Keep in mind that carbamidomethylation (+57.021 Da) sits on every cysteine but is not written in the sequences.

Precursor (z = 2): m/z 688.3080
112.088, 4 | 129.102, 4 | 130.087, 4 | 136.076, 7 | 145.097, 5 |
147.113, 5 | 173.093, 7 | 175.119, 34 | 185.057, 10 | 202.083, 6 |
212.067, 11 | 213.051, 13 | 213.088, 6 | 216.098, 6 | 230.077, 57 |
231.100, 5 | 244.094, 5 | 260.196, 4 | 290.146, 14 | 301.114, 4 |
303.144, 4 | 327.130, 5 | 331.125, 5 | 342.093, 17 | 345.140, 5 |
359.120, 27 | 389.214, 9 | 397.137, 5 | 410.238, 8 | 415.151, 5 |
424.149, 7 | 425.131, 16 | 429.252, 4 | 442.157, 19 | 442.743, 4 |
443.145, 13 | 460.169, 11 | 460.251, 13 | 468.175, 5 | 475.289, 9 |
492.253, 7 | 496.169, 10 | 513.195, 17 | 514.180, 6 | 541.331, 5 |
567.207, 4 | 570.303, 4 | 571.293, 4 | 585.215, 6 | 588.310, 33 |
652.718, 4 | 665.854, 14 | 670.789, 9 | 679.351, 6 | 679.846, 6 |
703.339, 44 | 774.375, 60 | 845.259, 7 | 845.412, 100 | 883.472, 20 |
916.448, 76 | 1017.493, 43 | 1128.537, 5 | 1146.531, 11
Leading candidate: DNETAAADQAVDR
Probability correct: 0.99
Modified residues: none | Formula: C53H86N18O25 | Precursor error: +0.2 ppm | Matched intensity: 76% | Bond coverage: 11 of 12 | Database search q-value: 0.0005 | Protein: Outer membrane protein assembly factor BamD (yfiO, A0AAW9D3B1) | Protein positions: 93-105 | Neutral mass: 1374.601 Da | Stretches of unproven order: D1-N2
Labelled peaks: 112.088 [imm. R-NH3] | 145.097 [internal TA-CO] | 173.093 [internal TA] | 175.119 [y1] | 202.083 [a2] | 212.067 [b2-H2O] | 213.051 [b2-NH3] | 216.098 [internal NE-CO] | 230.077 [b2] | 244.094 [internal NE] | 290.146 [y2] | 327.130 [internal NET-H2O] | 331.125 [a3] | 342.093 [b3-NH3] | 345.140 [internal NET] | 359.120 [b3] | 389.214 [y3] | 442.157 [b4-H2O] | 443.145 [b4-NH3] | 460.169 [b4] | 460.251 [y4] | 513.195 [b5-H2O] | 514.180 [b5-NH3] | 570.303 [y5-H2O] | 585.215 [b6-NH3] | 588.310 [y5] | 703.339 [y6] | 774.375 [y7] | 845.412 [y8] | 916.448 [y9] | 1017.493 [y10] | 1128.537 [y11-H2O] | 1146.531 [y11]

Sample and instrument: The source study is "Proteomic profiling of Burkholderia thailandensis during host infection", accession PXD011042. Species in the dataset: Homo sapiens and Burkholderia thailandensis. Sample details: extract: total lysate (input); fraction: gel band 9. Proteolysis: trypsin. MS/MS acquired on Q Exactive.